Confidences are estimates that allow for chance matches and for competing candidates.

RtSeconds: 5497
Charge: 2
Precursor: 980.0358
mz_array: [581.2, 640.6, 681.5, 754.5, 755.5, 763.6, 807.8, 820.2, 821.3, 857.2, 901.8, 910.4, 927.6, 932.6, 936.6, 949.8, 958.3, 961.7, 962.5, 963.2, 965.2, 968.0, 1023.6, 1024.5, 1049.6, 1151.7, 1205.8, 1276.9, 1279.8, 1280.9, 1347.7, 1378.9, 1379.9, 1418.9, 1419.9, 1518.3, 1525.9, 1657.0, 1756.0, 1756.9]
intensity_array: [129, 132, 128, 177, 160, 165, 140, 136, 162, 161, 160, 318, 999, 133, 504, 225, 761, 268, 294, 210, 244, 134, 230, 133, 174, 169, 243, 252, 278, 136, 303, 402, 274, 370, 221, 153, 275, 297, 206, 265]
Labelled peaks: [(581.2, "y5"), (936.6, "y9"), (1049.6, "y10 +L"), (1205.8, "y11 +R"), (1276.9, "y12 +A"), (1347.7, "y13 +A"), (1418.9, "y14 +A"), (754.5, "b9"), (910.4, "b10 +R"), (1023.6, "b11 +L"), (1151.7, "b13 +GA"), (1279.8, "b14 +Q"), (640.6, "b14^2"), (1378.9, "b15 +V"), (1525.9, "b16 +F"), (763.6, "b16^2"), (1657.0, "b17 +M"), (1756.0, "b18 +V"), (1024.5, "b11 iso1"), (1280.9, "b14 iso1"), (1379.9, "b15 iso1"), (1419.9, "y14 iso1"), (1756.9, "b18 iso1")]
Best match: GANQAVAAARLGAQVFMVGK, probability 0.99
PTMs: none | Theoretical neutral mass: 1958.0520 Da | Share of listed intensity explained: 56% | Bonds covered: 12 of 19 | Taxon: Bacillus subtilis | Precursor neutral mass: 1958.057 Da | Order not shown by the fragments: G1-V6, G12-A13, G19-K20

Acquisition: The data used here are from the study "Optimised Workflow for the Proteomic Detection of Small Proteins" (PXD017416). The sample material stems from Bacillus subtilis subsp. subtilis str. 168. Sample details: strain: 168 trp+; material: cells; extract: Lys-C digest; method: LTQ Orbitrap Elite, CID. Frag. method: CID. Low-resolution MS/MS; allow 0.5 m/z on fragment masses.